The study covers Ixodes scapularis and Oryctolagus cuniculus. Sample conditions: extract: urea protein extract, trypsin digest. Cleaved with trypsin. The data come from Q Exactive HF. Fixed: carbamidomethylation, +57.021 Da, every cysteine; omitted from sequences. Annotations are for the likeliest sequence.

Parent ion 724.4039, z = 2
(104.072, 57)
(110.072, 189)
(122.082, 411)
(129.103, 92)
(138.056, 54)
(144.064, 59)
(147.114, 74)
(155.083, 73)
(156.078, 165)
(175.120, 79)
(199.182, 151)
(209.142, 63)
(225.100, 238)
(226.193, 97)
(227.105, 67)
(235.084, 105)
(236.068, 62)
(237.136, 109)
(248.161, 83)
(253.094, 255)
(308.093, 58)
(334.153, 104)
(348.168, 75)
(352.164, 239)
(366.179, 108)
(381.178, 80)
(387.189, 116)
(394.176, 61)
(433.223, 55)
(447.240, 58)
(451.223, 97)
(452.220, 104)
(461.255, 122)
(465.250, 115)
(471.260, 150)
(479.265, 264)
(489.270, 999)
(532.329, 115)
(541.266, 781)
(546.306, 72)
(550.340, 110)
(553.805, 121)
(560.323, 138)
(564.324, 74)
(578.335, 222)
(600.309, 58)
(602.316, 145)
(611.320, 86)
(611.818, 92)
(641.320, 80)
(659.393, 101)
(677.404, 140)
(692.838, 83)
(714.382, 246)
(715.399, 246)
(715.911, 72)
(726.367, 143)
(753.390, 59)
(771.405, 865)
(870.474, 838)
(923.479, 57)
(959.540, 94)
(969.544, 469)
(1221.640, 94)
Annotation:
imm. H: 110.07
y1-H2O: 129.10
y1: 147.11
internal GP: 155.08
a2: 199.18
internal HV-CO: 209.14
internal N[Deamidated]H-CO: 225.10
internal HV: 237.14
y2: 248.16
internal N[Deamidated]H: 253.09
internal N[Deamidated]HV: 352.16
internal LN[Deamidated]H: 366.18
b4-H2O: 461.26
internal LN[Deamidated]HV: 465.25
y5-H2O: 471.26
b4: 479.27
y5: 489.27
a5: 550.34
y11²⁺: 553.81
b5-H2O: 560.32
b5: 578.34
y6-NH3: 600.31
y12-H2O²⁺: 602.32
y12²⁺: 611.32
y12²⁺ 13C: 611.82
b6-H2O: 659.39
b6: 677.40
y7: 714.38
parent-H2O²⁺: 715.40
y8-H2O: 753.39
y8: 771.41
y9: 870.47
b9: 959.54
y10: 969.54
y12: 1221.64
Call: LLN[Deamidated]HVVGPQPGSTK
Assignment confidence: 99%
Mods: deamidation on N3
Monoisotopic mass: 1446.7831 Da
Error: +7.0 ppm
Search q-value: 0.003
Observed mass: 1446.793 Da